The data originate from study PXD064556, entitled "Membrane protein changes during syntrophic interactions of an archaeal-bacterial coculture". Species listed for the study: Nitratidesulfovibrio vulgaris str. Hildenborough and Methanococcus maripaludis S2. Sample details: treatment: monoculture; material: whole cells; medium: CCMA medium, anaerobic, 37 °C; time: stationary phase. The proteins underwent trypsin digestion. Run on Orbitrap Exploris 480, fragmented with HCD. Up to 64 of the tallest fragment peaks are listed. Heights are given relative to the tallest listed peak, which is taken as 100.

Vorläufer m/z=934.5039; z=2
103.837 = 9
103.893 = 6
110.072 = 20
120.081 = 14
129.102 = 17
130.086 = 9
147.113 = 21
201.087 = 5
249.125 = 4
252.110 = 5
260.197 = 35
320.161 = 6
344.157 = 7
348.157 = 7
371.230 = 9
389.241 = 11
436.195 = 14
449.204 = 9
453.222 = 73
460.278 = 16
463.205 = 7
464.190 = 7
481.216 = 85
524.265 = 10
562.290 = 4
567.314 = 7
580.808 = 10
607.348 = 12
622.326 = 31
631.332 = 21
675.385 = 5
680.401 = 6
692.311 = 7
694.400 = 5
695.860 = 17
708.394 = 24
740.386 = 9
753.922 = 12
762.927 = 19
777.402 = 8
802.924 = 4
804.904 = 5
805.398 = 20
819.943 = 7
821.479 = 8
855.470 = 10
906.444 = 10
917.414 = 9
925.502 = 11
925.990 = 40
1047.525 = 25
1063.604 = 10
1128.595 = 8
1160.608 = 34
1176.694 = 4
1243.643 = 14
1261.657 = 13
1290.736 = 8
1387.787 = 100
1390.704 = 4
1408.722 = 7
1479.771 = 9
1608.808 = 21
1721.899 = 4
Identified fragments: y12 at 1387.787, b5 at 481.216, a5 at 453.222, precursor-NH3++ at 925.990, y2 at 260.197, b11 at 1160.608, b12-H2O++ at 622.326, b10 at 1047.525, y6 at 708.394, b12++ at 631.332, b15 at 1608.808, y1 at 147.113, b8 at 805.398, Imm-H at 110.072, y13++ at 762.927, b13-H2O++ at 695.860, y1-H2O at 129.102, y4 at 460.278, b12-H2O at 1243.643, Imm-F at 120.081, b12 at 1261.657, y5 at 607.348, y13-H2O++ at 753.922, precursor-H2O++ at 925.502, y3 at 389.241, b10++ at 524.265, y9 at 1063.604, y15++ at 855.470, b11++ at 580.808, b14 at 1479.771, b14++ at 740.386, y1-NH3 at 130.086, b9-NH3 at 917.414, y3-H2O at 371.230, int(TFAE) at 449.204, y7 at 821.479, a8 at 777.402, y11 at 1290.736, y14++ at 819.943, b7 at 692.311, b5-NH3 at 464.190, int(FAE) at 348.157, b4 at 344.157, int(PNIEL) at 567.314, b5-H2O at 463.205, b13 at 1408.722, int(TFA) at 320.161, int(PNIELI) at 680.401, int(NH) at 252.110, y12++ at 694.400, int(AE) at 201.087, b15++ at 804.904, y10 at 1176.694, int(TF) at 249.125, b16 at 1721.899, b13-H2O at 1390.704
Leading candidate: SAANHPNIELITFAEIK
Probability correct: 0.99
PTMs: none
Elemental formula: C84H134N22O26
Bond coverage: 14 of 16
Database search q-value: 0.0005
Species: Methanococcus maripaludis
Measured neutral mass: 1866.993 Da
Termini: one end was not made by the enzyme
Residues whose order the peaks leave open: S1-A2, E9-L10